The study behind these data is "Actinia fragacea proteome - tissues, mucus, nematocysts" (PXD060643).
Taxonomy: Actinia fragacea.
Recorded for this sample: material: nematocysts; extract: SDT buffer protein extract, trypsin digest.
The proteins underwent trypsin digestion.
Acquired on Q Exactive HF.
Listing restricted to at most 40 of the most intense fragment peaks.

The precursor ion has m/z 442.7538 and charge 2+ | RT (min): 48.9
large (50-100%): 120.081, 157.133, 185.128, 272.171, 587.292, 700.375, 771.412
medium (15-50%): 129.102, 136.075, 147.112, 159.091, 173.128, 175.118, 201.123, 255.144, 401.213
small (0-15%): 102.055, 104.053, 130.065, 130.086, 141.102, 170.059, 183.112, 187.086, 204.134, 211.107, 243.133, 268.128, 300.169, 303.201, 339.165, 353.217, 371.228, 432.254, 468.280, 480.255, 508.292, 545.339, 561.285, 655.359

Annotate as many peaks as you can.
587.292 y4, 272.171 y2, 700.375 y5, 157.133 a2, 771.412 y6, 185.128 b2, 159.091 immonium W, 401.213 y3, 175.118 y1, 255.144 y2-NH3, 102.055 immonium E, 300.169 int LW

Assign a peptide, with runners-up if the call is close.
LALWEPR (confident)

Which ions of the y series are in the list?
y1, y2, y3, y4, y5 and y6.

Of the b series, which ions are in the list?
b2.

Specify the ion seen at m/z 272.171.
The ion observed at m/z 272.171 is y2. It represents the last 2 residues (PR), charge 1+.

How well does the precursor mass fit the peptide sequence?
theoretical_mz=442.7531; error=+1.6 ppm.